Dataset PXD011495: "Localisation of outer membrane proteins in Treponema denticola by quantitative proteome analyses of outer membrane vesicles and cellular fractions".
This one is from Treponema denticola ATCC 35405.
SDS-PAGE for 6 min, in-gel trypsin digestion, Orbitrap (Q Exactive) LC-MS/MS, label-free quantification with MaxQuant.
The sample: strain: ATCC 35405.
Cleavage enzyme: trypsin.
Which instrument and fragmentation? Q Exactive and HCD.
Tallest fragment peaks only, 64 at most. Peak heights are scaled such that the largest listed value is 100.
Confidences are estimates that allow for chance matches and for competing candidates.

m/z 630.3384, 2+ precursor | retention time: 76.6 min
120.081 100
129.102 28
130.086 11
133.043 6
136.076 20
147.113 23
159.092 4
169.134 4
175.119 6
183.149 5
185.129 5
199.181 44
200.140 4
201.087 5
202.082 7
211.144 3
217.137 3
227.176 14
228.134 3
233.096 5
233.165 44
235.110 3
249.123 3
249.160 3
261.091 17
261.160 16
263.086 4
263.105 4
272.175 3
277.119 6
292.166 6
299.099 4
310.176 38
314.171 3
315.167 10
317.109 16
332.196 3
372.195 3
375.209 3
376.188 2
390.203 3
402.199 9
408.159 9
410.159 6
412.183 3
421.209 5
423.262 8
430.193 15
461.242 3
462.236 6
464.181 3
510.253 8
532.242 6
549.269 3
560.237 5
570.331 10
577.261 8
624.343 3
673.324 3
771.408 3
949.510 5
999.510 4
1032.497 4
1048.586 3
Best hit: LFDSNIFIYK (0.99)
Modified residues: none
Monoisotopic mass: 1258.6598 Da
Mass error: +2.0 ppm
Intensity explained: 65%
Bond coverage: 7 of 9
Protein's organism: Treponema denticola
Fragment matches:
120.081  imm F
129.102  y1-H2O
130.086  y1-NH3
136.076  imm Y
147.113  y1
200.140  internal NI-CO
202.082  internal SN
228.134  internal NI
233.165  a2
235.110  internal FD-CO
261.160  b2
263.105  internal FD
292.166  y2-H2O
299.099  internal DSN-H2O
310.176  y2
315.167  internal SNI
317.109  internal DSN
376.188  b3
423.262  y3
430.193  internal DSNI
462.236  internal SNIF
464.181  internal FDSN
549.269  a5
560.237  b5-NH3
570.331  y4
577.261  b5
673.324  b6-NH3
999.510  y8